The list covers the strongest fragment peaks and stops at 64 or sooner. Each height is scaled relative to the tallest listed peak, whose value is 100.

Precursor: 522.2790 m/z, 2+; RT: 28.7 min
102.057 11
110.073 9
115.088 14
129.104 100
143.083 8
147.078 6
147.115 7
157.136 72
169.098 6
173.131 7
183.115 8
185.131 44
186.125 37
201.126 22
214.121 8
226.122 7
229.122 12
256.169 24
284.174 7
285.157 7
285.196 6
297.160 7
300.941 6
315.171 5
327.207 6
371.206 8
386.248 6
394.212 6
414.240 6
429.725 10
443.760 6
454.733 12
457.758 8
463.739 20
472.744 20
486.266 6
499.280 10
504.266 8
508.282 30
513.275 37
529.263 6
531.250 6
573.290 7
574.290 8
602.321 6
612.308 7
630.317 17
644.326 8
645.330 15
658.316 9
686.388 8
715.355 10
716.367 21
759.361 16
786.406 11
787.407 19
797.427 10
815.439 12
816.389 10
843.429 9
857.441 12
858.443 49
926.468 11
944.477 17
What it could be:
1. EVEGKVTGD[Dehydrated]K | doubtful
2. EVEGKVT[Dehydrated]GDK | doubtful
3. VEQLTNDPK | doubtful
Precursor neutral mass: 1042.543 Da
Annotated peaks for the first candidate: 129.104 y1-H2O; 513.275 p-H2O²⁺; 201.126 a2; 815.439 y8; 229.122 b2; 102.057 a1; 797.427 y8-H2O; 457.758 y9²⁺; 686.388 y7; 147.115 y1; 226.122 y2-H2O

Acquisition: Sample conditions: material: bacterial cells; medium: meat simulation medium; time: exponential growth phase. Enzymatic digestion was performed using trypsin. MS/MS on Q Exactive HF-X, fragmentation by HCD.